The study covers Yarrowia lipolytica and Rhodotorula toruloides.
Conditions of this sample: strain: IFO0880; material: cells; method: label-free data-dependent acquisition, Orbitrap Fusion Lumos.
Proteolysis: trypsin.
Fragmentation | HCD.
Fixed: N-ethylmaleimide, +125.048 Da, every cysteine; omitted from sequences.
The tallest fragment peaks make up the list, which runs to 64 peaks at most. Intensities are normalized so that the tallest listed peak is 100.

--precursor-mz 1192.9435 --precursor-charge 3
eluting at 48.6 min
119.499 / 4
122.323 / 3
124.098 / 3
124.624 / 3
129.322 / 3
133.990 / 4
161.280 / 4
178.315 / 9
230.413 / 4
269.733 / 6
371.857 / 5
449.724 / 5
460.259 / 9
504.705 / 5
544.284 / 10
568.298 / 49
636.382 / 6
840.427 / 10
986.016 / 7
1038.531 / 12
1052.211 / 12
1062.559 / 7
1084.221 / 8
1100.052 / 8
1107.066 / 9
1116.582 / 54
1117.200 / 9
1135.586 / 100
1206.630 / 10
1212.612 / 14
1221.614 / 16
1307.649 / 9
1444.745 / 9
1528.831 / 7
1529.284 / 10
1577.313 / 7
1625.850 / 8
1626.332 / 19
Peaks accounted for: 544.284 [y5], 840.427 [y8], 1038.531 [y10], 1135.586 [y11], 568.298 [y11++], 1206.630 [y12], 1307.649 [y13], 1444.745 [y29++], 1577.313 [y32++], 1625.850 [y33++], 1116.582 [y34+++], 1100.052 [b23++], 1221.614 [b26++], 1212.612 [b26-H2O++], 460.259 [PPPPA internal]
Plausible peptides:
1) GTAPPPPAPPAQRPPSTASASVYATAPPTPAQPGQSR - 0.90
Elemental formula: C157H246N46O50 | Precursor mass error: -1.0 ppm | Matched intensity: 68% | Bond coverage: 11 of 36 | Organism: Rhodotorula toruloides | Order not shown by the fragments: G1-A3, P6-A8, P9-Y23, P28-T29, P30-Q32, P33-R37